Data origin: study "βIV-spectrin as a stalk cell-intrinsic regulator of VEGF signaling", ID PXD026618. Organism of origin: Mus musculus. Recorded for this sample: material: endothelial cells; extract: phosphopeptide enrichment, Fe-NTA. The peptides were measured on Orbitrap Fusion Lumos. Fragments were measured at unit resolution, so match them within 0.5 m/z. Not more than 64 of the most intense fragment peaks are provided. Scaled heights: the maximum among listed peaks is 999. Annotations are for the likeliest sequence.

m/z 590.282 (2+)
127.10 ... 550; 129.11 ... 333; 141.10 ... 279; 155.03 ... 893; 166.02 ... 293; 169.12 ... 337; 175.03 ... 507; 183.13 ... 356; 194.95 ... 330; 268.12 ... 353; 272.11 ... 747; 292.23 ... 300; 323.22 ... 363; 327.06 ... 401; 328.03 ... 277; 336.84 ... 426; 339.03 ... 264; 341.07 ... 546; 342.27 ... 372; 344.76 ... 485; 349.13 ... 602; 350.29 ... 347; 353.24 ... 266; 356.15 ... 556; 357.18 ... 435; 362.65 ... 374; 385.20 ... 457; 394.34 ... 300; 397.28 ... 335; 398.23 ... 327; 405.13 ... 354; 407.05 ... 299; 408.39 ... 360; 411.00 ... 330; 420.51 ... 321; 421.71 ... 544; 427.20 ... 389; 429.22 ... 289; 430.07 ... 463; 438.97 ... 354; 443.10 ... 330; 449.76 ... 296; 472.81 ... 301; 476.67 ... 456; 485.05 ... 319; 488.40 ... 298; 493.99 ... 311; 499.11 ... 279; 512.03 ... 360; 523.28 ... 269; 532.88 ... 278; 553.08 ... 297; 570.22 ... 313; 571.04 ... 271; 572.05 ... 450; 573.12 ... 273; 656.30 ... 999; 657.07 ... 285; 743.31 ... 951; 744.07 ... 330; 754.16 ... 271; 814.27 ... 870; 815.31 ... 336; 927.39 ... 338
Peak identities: 175.03 (y1) | 272.11 (y2) | 438.97 (y3) | 754.16 (y6) | 155.03 (b2) | 268.12 (b3) | 339.03 (b4) | 523.28 (b6) | 341.07 (y3-H3PO4) | 488.40 (y4-H3PO4) | 656.30 (y6-H3PO4) | 743.31 (y7-H3PO4) | 927.39 (y9-H3PO4) | 127.10 (a2)
Peptide candidates: {"GPLASPAFS(+79.97)PR": "99%"}
PTMs: phosphorylation on S9 | Bond coverage: 8 of 10 | Protein: SH3 and multiple ankyrin repeat domains protein 3 (Shank3, Q4ACU6) | Protein positions: 1155-1165 | Organism: Mus musculus | Precursor neutral mass: 1178.549 Da